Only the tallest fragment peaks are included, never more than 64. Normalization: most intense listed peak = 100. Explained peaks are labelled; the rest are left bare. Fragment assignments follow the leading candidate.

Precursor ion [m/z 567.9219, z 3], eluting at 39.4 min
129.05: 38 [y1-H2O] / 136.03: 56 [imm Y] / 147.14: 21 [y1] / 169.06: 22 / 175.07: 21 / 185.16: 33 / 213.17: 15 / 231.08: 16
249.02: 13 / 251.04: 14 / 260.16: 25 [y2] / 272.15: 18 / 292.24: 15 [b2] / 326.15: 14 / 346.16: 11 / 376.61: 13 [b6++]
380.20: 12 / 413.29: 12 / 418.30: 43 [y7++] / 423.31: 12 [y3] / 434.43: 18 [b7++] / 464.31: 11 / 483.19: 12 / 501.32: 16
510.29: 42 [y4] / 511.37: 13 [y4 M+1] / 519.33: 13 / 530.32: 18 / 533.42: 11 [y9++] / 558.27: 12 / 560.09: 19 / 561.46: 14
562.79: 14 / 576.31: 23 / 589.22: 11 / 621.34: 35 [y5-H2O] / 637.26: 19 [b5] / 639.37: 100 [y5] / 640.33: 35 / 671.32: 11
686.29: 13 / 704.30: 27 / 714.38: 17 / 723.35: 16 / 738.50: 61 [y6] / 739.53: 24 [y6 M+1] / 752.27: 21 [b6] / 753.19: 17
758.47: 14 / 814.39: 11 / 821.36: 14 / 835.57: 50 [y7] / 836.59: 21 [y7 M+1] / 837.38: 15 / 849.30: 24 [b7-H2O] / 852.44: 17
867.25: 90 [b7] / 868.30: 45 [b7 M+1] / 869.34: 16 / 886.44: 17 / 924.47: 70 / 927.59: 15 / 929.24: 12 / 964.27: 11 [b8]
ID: YKDDDDDPVESYLK
Probability correct: 0.99
Could also be: none
PTMs: none | Elemental formula: C74H108N16O30 | Calculated monoisotopic mass: 1700.7417 Da | Precursor mass error: +1.3 ppm | Intensity explained: 53% | Neutral mass: 1700.744 Da | Stretches of unproven order: Y1-K2

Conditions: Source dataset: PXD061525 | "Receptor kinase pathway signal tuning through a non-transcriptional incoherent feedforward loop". The sample under study is from Arabidopsis thaliana. The study asks how CLE45 peptide signalling through the receptor kinase BAM3 regulates its downstream effector MAKR5 in Arabidopsis vascular development. MAKR5-GFP was immunoprecipitated from wild-type or bam3-2 backgrounds after mock or CLE45 treatment in three experiments (roots, seedlings, VISUAL-assay cotyledons). Interactors and MAKR5 phosphorylation were analysed by LC-MS/MS. Conditions of this sample: treatment: CLE45 peptide; material: roots; dose: 20 nM; time: 3 h treatment; extract: anti-GFP immunoprecipitate, gel lane 15-250 kDa. The protein sample was treated with trypsin for digestion. What were the spectra measured on? Orbitrap Fusion. Low-resolution MS/MS; allow 0.5 m/z on fragment masses.